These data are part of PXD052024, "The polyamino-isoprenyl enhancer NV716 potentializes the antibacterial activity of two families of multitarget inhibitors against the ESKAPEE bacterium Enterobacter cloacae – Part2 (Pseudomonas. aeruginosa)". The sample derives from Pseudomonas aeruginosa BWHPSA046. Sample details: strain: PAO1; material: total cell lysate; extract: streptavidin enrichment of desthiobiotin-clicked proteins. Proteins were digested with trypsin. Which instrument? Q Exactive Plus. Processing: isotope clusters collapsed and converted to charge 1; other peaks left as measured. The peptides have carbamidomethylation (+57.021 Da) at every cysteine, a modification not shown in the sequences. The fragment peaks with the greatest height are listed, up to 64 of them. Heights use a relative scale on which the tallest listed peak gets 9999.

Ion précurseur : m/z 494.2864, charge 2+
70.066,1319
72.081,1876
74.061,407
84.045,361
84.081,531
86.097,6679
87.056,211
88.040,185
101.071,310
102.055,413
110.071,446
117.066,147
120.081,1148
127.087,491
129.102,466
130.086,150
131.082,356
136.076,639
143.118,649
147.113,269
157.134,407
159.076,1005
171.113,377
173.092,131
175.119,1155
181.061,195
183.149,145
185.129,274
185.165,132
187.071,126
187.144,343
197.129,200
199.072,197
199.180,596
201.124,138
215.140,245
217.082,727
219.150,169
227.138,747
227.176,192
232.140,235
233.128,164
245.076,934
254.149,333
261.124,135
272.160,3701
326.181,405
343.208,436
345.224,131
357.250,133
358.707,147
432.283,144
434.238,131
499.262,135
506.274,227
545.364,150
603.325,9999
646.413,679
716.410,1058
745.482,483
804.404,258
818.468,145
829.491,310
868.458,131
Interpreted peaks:
175.12: y1 +R
343.21: y3 +PA
506.27: y4 +Y
603.33: y5 +P
716.41: y6 +L
358.71: y6 2+
829.49: y7 +L
159.08: b2 +SA
272.16: b3 +L
326.18: y3-NH3
254.15: b3-H2O
131.08: a2
157.13: int(AL-CO)
185.13: int(AL)
199.18: int(LL-CO)
227.18: int(LL)
233.13: int(PY-CO)
261.12: int(PY)
70.07: imm P
86.10: imm L/I
136.08: imm Y
Top candidate: SALLPYPAR
Confidence: confident, 99%
Close rivals: none in contention
Molecular formula: C46H74N12O12 | Calculated mass: 986.5549 Da | Precursor error: +3.4 ppm | Intensity explained: 65% | Precursor neutral mass: 986.558 Da